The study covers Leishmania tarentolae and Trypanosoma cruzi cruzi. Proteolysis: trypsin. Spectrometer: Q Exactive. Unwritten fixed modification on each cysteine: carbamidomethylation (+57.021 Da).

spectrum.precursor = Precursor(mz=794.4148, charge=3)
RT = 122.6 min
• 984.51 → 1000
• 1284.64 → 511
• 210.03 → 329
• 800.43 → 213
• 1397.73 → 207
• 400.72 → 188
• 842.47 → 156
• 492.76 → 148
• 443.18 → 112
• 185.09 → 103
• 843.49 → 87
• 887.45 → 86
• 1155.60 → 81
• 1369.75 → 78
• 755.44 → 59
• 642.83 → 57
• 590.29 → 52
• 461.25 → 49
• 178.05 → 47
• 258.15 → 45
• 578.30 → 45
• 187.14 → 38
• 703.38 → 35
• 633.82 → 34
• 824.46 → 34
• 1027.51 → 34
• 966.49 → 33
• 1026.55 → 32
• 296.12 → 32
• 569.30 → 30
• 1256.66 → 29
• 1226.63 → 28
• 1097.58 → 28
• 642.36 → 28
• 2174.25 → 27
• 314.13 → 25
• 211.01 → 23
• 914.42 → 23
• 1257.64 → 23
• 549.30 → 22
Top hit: SGLIDRLSPSEEIPSPLEQASR, very high, 99%
Molecular formula: C101H169N29O37
Calculated mass: 2380.2234 Da
Matched intensity: 80%
Protein: Uncharacterized protein (ECC02_006180, A0A7J6Y250)
Species: Trypanosoma cruzi
Order taken from the database: S1-L3, I4-R6, P9-S10, P16-L17, Q19-R22
Marked peaks:
461.25	y4
590.29	y5
800.43	y7
400.72	y7²⁺
887.45	y8
984.51	y9
492.76	y9²⁺
549.30	y10²⁺
1226.63	y11
258.15	b3
642.36	b6
755.44	b7
842.47	b8
1026.55	b10
1155.60	b11
578.30	b11²⁺
1284.64	b12
642.83	b12²⁺
1397.73	b13
824.46	b8-H2O
569.30	b11-H2O²⁺
633.82	b12-H2O²⁺
185.09	int. SP
296.12	int. PSE-H2O
314.13	int. PSE
443.18	int. PSEE